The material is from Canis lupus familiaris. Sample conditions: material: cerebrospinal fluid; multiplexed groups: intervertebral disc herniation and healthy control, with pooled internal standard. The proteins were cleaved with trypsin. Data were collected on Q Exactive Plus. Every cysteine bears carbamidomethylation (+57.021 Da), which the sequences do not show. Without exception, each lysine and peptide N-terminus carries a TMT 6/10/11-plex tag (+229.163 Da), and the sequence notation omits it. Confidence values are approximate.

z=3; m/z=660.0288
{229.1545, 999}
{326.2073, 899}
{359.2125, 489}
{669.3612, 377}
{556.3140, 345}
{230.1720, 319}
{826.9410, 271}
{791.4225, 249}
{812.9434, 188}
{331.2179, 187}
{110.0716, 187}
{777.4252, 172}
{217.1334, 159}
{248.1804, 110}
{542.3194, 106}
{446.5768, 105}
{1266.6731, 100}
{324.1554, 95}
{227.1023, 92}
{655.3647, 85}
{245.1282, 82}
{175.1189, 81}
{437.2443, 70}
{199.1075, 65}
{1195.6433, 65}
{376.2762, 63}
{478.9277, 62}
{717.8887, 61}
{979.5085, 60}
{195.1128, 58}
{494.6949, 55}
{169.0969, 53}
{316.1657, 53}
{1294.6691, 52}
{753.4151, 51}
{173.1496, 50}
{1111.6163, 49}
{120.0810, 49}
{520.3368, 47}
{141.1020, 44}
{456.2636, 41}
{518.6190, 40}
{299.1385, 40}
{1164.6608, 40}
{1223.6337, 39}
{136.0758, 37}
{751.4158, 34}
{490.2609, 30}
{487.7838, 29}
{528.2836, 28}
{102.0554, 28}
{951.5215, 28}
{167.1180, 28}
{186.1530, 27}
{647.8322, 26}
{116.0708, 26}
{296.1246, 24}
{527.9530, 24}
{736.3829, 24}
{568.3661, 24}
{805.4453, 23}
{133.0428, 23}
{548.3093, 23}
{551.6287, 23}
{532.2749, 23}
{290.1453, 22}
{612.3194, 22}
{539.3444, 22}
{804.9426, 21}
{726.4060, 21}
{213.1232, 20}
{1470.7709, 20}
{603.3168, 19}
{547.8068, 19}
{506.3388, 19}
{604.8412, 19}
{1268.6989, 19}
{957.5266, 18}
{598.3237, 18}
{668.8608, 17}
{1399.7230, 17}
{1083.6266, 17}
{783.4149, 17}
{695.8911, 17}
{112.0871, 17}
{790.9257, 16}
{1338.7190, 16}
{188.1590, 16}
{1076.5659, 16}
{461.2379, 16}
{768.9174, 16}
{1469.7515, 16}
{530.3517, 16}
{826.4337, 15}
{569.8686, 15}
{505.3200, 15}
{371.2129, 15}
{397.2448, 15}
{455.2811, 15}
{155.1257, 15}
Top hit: EPPPRPAHPEPFAPPL (0.99)
Molecular formula: C91[13C]4H141N22[15N]O23
Calculated monoisotopic mass: 1977.0675 Da
Mass error: -1.5 ppm
Explained intensity: 67%
Cleavages seen: 10 of 15
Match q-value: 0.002
Neutral mass: 1977.065 Da
Specificity: one end was not made by the enzyme
Fragment matches:
229.1545: y2
326.2073: y3
359.2125: b1
669.3612: b10++
556.3140: b8++
230.1720: cleaved tag
826.9410: b13++
791.4225: b12++
331.2179: a1
110.0716: imm. H
217.1334: internal PF-CO
324.1554: internal PEP
227.1023: internal PE
245.1282: internal PF
199.1075: internal PE-CO
717.8887: b11++
195.1128: internal PP
169.0969: internal PA
316.1657: internal PFA
1111.6163: b8
120.0810: imm. F
141.1020: internal PA-CO
456.2636: b2
487.7838: b7++
102.0554: imm. E
167.1180: internal PP-CO
604.8412: b9++
957.5266: b7-NH3
1083.6266: a8
112.0871: imm. R-NH3
397.2448: y4